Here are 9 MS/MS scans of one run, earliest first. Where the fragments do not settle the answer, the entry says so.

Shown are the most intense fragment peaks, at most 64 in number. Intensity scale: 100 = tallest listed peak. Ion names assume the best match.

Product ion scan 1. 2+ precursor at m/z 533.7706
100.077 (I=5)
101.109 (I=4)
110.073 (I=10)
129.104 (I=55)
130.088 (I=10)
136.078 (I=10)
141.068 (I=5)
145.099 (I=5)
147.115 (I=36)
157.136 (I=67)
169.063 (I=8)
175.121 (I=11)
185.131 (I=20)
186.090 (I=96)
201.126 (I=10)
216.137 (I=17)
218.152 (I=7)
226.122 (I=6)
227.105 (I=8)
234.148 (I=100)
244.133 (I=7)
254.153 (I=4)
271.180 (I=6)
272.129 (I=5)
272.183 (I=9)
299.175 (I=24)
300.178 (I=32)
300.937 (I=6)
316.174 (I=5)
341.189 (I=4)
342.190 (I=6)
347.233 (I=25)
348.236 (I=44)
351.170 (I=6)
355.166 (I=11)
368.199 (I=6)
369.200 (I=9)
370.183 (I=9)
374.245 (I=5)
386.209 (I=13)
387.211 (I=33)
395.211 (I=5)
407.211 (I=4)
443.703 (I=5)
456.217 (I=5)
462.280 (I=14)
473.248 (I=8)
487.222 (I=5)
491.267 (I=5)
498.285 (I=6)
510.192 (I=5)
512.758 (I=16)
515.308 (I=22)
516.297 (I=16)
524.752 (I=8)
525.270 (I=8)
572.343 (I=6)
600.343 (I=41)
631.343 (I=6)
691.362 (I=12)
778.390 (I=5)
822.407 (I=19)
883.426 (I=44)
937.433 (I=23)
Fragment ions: 175.121 [y(1) +R], 407.211 [y(3) +TM], 691.362 [y(6) +GNI], 822.407 [y(7) +M], 937.433 [y(8) +D], 244.133 [b(2) +KD], 226.122 [b(2)-H2O], 227.105 [b(2)-NH3], 101.109 [a(1)], 216.137 [a(2)], 524.752 [parent-NH3²⁺]
Proposed peptide: KDMGNITMR with an M+1 precursor
Estimated confidence: highly likely
Bonds covered: 5 of 8; Neutral mass: 1065.527 Da (M+1 peak)

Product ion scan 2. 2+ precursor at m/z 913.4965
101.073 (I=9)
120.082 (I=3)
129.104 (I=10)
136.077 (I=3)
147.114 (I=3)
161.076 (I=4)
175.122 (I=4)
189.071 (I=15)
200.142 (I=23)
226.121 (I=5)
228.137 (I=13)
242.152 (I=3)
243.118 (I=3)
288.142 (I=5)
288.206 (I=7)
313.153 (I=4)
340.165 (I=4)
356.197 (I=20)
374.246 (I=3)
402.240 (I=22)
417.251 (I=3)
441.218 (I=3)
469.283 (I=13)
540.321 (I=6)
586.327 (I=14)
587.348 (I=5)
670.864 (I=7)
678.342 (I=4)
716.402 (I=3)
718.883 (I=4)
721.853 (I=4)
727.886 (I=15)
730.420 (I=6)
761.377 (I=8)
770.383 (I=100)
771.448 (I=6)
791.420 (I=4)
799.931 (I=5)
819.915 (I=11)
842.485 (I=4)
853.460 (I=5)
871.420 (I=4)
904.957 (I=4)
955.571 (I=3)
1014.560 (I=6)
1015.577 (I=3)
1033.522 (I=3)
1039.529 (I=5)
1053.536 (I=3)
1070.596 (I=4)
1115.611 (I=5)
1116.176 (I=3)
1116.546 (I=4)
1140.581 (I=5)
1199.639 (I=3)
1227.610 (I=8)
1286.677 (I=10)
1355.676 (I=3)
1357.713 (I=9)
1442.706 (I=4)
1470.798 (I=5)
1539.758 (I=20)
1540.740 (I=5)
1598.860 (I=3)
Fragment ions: 147.114 [y(1) +K], 374.246 [y(3) +NI], 586.327 [y(5) +PD], 771.448 [y(7) +GK], 842.485 [y(8) +A], 955.571 [y(9) +L], 1070.596 [y(10) +D], 1199.639 [y(11) +E], 1286.677 [y(12) +S], 1357.713 [y(13) +A], 1470.798 [y(14) +L], 1598.860 [y(15) +Q], 799.931 [y(15)²⁺], 228.137 [b(2) +(cam)-AV], 356.197 [b(3) +Q], 469.283 [b(4) +L], 540.321 [b(5) +A], 871.420 [b(8) +SED], 129.104 [y(1)-H2O], 791.420 [y(15)-NH3²⁺], 101.073 [a(1)], 200.142 [a(2)], 242.152 [LAG internal]
Proposed peptide: (cam)-AVQLASEDLAGKPDNIK
Estimated confidence: more likely than not
Neutral mass: 1824.978 Da

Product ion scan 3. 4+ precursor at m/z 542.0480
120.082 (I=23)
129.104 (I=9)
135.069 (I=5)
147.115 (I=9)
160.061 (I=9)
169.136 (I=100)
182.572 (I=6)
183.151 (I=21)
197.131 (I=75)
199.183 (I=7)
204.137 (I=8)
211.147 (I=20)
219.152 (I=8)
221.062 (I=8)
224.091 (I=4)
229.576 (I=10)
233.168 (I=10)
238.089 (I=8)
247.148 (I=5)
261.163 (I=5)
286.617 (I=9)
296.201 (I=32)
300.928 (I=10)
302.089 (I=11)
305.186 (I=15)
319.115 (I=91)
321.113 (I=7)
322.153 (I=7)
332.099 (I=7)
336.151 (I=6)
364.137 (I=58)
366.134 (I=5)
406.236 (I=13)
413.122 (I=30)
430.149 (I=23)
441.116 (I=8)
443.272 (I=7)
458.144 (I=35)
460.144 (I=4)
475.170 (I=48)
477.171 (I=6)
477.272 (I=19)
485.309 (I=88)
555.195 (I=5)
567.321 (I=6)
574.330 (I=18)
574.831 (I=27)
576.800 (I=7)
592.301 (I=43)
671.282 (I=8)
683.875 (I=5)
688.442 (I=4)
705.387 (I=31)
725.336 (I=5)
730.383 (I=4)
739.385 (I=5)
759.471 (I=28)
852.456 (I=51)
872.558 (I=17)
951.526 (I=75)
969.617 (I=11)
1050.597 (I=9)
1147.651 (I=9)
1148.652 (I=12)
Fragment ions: no assignments
Proposed peptide: no peptide assigned
Neutral mass: 2164.163 Da

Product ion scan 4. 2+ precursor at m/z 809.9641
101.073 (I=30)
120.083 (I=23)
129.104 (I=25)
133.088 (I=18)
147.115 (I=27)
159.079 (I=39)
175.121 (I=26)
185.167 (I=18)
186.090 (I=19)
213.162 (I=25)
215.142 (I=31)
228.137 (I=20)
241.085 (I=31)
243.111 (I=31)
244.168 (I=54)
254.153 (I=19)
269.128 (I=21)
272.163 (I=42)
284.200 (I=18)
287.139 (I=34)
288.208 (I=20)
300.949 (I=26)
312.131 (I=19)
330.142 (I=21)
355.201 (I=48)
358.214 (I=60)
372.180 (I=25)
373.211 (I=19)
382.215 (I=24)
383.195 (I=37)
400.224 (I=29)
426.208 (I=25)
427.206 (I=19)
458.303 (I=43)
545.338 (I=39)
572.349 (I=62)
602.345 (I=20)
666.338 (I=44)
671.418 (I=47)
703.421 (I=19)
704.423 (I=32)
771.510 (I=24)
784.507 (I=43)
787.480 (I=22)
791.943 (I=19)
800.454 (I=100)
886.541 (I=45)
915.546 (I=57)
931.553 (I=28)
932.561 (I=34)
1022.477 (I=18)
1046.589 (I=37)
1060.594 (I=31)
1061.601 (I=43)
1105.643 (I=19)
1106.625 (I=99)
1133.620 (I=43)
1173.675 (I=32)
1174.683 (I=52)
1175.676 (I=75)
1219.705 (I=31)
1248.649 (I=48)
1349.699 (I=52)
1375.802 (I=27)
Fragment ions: 147.115 [y(1) +K], 458.303 [y(4) +PTI], 545.338 [y(5) +S], 771.510 [y(7) +LI], 886.541 [y(8) +N(deam)], 1106.625 [y(10) +GY], 1219.705 [y(11) +I], 186.090 [b(2) +QG], 287.139 [b(3) +T], 400.224 [b(4) +L], 129.104 [y(1)-H2O], 269.128 [b(3)-H2O], 382.215 [b(4)-H2O], 383.195 [b(4)-NH3], 101.073 [a(1)], 254.153 [GTL-H2O internal], 272.163 [GTL internal], 284.200 [LIG internal]
Proposed peptide: QGTLIGYN(deam)LISPTIK
Estimated confidence: almost certain
Bonds covered: 9 of 14; From protein: FAD-dependent oxidoreductase (KII88_06195, A0AB35G018); Location: 305-319; Protein's organism: Leuconostoc gelidum; Neutral mass: 1617.914 Da

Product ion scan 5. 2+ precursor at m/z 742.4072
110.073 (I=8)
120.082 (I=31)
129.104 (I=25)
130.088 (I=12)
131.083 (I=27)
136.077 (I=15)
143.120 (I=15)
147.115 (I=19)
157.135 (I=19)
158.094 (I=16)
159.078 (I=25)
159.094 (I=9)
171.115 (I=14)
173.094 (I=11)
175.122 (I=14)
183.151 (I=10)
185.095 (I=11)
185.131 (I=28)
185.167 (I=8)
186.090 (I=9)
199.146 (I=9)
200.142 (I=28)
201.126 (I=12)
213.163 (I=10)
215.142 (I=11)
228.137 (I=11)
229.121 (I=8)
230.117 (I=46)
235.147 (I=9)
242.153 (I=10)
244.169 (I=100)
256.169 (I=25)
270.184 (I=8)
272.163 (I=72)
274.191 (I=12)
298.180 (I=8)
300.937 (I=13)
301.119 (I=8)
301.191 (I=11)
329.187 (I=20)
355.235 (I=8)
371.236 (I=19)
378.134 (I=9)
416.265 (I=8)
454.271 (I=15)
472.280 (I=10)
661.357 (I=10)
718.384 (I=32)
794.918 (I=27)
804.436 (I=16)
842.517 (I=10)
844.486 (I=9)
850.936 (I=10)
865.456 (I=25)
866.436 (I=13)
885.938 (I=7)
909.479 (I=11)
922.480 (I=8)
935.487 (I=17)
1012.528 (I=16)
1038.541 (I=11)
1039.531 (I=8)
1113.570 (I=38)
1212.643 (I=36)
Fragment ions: 147.115 [y(1) +K], 661.357 [y(7)], 718.384 [y(8) +G], 865.456 [y(9) +F], 1012.528 [y(10) +F], 1113.570 [y(11) +T], 1212.643 [y(12) +V], 159.078 [b(1) +(cam)-T], 272.163 [b(2) +L], 371.236 [b(3) +V], 472.280 [b(4) +T], 1038.541 [b(10)], 129.104 [y(1)-H2O], 130.088 [y(1)-NH3], 200.142 [y(2)-H2O], 201.126 [y(2)-NH3], 454.271 [b(4)-H2O], 131.083 [a(1)], 244.169 [a(2)], 157.135 [LA-CO internal], 185.131 [LA internal], 185.167 [LV-CO internal], 213.163 [LV internal], 229.121 [DL internal], 120.082 [F immonium]
Proposed peptide: (cam)-TLVTFFGGTGDLAK
Estimated confidence: highly likely
Bonds covered: 9 of 13; Neutral mass: 1482.800 Da

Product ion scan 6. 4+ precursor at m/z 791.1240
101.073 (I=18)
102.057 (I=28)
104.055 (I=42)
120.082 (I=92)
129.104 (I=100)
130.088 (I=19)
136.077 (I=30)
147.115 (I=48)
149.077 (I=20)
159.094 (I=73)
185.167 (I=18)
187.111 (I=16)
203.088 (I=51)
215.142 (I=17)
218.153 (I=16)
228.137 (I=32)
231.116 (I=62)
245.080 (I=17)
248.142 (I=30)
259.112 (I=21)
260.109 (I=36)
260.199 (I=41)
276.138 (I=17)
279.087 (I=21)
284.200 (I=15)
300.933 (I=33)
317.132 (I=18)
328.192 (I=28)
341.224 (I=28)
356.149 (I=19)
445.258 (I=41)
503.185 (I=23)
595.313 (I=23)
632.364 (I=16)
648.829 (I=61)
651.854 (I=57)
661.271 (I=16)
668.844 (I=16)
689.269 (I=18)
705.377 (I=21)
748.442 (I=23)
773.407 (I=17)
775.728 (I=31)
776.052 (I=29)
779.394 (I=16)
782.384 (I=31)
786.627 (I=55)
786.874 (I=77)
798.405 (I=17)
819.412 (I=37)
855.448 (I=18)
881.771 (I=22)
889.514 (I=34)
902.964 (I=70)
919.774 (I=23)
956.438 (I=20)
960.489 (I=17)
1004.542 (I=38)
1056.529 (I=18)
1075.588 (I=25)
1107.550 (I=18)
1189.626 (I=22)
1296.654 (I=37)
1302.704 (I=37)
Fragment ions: 147.115 [y(1) +K], 260.199 [y(2) +L], 632.364 [y(5) +KDE], 889.514 [y(8) +GSL], 445.258 [y(8)²⁺], 1004.542 [y(9) +D], 1075.588 [y(10) +A], 1189.626 [y(11) +N], 595.313 [y(11)²⁺], 668.844 [y(12)²⁺ +F], 902.964 [y(16)²⁺], 775.728 [y(20)³⁺], 819.412 [y(21)³⁺ +M], 919.774 [y(23)³⁺ +DW], 276.138 [b(2) +QF], 129.104 [y(1)-H2O], 130.088 [y(1)-NH3], 259.112 [b(2)-NH3], 503.185 [b(4)-NH3], 689.269 [b(5)-NH3], 101.073 [a(1)], 248.142 [a(2)], 786.627 [parent-H2O⁴⁺], 786.874 [parent-NH3⁴⁺], 245.080 [ED internal], 356.149 [PEE internal], 102.057 [E immonium], 104.055 [M immonium], 120.082 [F immonium], 136.077 [Y immonium], 159.094 [W immonium]
Proposed peptide: QFEDWMNS(fo)YKPEELFNADGSLKDELK
Estimated confidence: less likely
Neutral mass: 3160.467 Da

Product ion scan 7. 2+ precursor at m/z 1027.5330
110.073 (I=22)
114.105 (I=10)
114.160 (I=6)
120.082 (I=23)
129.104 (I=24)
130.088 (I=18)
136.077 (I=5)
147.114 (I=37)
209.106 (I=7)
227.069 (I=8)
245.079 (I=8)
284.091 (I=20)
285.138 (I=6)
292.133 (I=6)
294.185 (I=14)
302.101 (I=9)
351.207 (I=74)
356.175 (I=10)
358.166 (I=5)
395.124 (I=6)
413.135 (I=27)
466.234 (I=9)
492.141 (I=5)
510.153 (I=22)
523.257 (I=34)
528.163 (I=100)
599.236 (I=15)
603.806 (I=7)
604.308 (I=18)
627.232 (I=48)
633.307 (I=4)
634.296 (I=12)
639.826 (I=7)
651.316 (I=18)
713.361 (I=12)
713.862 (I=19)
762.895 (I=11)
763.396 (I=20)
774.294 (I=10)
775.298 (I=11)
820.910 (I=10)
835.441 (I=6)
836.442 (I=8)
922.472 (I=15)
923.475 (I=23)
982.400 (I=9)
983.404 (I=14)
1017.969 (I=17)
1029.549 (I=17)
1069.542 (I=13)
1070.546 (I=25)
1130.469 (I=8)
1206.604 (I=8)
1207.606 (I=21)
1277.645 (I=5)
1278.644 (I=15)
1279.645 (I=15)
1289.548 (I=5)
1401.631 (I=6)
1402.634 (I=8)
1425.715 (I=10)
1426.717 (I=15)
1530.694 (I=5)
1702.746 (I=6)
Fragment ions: no assignments
Proposed peptide: unassigned
Neutral mass: 2053.051 Da

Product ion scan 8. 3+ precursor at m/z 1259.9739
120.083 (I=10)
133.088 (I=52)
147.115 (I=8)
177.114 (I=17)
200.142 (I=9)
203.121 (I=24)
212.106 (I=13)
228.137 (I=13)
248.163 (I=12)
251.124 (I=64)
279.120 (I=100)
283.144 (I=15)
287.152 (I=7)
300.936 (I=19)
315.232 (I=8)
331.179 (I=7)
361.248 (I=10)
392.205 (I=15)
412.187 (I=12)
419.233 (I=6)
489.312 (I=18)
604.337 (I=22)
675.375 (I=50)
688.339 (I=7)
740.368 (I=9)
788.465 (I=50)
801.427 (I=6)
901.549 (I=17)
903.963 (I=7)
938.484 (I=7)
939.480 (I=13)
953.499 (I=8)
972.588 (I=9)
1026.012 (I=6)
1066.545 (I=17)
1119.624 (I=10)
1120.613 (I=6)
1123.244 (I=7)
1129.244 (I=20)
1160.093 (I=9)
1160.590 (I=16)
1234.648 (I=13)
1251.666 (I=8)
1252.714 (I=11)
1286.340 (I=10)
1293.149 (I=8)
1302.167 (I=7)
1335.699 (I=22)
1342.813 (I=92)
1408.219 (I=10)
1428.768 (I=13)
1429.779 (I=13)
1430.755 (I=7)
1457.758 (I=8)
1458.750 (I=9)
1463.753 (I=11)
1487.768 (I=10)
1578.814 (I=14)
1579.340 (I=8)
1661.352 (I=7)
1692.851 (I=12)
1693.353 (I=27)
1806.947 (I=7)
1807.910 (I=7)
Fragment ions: 147.115 [y(1) +K], 248.163 [y(2) +T], 361.248 [y(3) +L], 489.312 [y(4) +Q], 604.337 [y(5) +D], 675.375 [y(6) +A], 788.465 [y(7) +I], 901.549 [y(8) +I], 972.588 [y(9) +A], 1119.624 [y(10) +M(ox)], 1234.648 [y(11) +D], 1335.699 [y(12) +T], 1463.753 [y(13) +Q], 1692.851 [y(15) +TQ], 903.963 [y(17)²⁺ +GG], 953.499 [y(18)²⁺ +V], 1160.093 [y(23)²⁺], 279.120 [b(2) +FM], 392.205 [b(3) +L], 1457.758 [b(12)], 1578.814 [y(30)-NH3²⁺], 251.124 [a(2)], 212.106 [PN internal], 228.137 [GAV internal], 283.144 [PNA internal], 412.187 [PNAE internal], 688.339 [PNAEYL internal], 120.083 [F immonium], 1160.590 [y(23)²⁺ M+1], 1458.750 [b(12) M+1]
Proposed peptide: FMLPNAEYLIHQPMGGAVGGTQQTDM(ox)AIIADQLTK with an M+2 precursor
Estimated confidence: about even
Competing matches: FMLPNAEYLIHQ(deam)PMGGAVGGTQQTDM(ox)AIIADQLTK with an M+1 precursor (less likely); FMLPNAEYLIHQPMGGAVGGTQ(deam)QTDM(ox)AIIADQLTK with an M+1 precursor (less likely); FMLPN(deam)AEYLIHQPMGGAVGGTQQTDM(ox)AIIADQLTK with an M+1 precursor (less likely)
Neutral mass: 3776.900 Da (M+2 peak)

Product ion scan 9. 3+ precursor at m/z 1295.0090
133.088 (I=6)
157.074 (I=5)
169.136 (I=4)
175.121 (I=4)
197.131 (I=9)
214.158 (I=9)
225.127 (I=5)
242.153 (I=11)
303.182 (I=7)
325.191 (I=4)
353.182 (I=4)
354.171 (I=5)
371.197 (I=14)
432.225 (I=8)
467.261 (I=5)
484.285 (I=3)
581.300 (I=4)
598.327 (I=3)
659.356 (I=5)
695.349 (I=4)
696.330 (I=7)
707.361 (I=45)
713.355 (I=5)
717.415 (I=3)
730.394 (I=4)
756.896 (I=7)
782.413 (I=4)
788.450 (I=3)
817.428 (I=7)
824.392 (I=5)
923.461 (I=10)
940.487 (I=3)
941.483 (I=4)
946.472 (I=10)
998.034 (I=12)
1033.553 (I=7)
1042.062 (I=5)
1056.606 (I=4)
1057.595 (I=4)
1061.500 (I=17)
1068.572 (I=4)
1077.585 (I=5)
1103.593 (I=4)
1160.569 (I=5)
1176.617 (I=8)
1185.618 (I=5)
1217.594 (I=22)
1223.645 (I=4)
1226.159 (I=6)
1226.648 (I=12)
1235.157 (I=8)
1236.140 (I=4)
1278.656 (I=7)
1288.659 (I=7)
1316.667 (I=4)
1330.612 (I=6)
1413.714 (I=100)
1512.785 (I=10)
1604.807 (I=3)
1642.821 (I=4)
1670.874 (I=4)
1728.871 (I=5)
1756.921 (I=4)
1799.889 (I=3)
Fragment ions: 175.121 [y(1) +R], 303.182 [y(2) +Q], 432.225 [y(3) +E], 659.356 [y(5) +NI], 730.394 [y(6) +A], 817.428 [y(7) +S], 946.472 [y(8) +E], 1061.500 [y(9) +D], 1160.569 [y(10) +V], 1217.594 [y(11) +G], 1316.667 [y(12) +V], 1413.714 [y(13) +P], 707.361 [y(13)²⁺], 1512.785 [y(14) +V], 756.896 [y(14)²⁺], 1728.871 [y(16) +SE], 1799.889 [y(17) +A], 242.153 [b(2) +QL], 371.197 [b(3) +E], 484.285 [b(4) +L], 598.327 [b(5) +N], 713.355 [b(6) +D], 940.487 [b(8) +QV], 1042.062 [b(19)²⁺], 1077.585 [b(20)²⁺ +A], 1185.618 [b(22)²⁺ +SE], 1235.157 [b(23)²⁺ +V], 225.127 [b(2)-NH3], 354.171 [b(3)-NH3], 467.261 [b(4)-NH3], 581.300 [b(5)-NH3], 695.349 [b(6)-H2O], 696.330 [b(6)-NH3], 824.392 [b(7)-NH3], 923.461 [b(8)-NH3], 1278.656 [b(11)-NH3], 1670.874 [b(15)-NH3], 941.483 [b(17)-NH3²⁺], 998.034 [b(18)-NH3²⁺], 1033.553 [b(19)-NH3²⁺], 1068.572 [b(20)-H2O²⁺], 1176.617 [b(22)-H2O²⁺], 1226.159 [b(23)-H2O²⁺], 1226.648 [b(23)-NH3²⁺], 214.158 [a(2)], 169.136 [VP-CO internal], 197.131 [VP internal], 325.191 [LPN internal]
Proposed peptide: QLELNDQVQNLAAHLPNLAASEVPVGVDESANIEQR with an M+1 precursor
Estimated confidence: almost certain
Bonds covered: 21 of 35; From protein: Serine--tRNA ligase (serS, A0AB35FZY3); Location: 90-125; Protein's organism: Leuconostoc gelidum; Neutral mass: 3882.005 Da (M+1 peak)

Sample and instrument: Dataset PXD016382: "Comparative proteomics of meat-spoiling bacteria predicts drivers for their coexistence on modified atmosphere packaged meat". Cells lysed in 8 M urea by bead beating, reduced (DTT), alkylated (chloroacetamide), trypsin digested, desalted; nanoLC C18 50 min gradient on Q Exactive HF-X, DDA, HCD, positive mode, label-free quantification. The sample: material: bacterial cells; medium: meat simulation medium; time: exponential growth phase. Protease: trypsin. Measured on Q Exactive HF-X (HCD).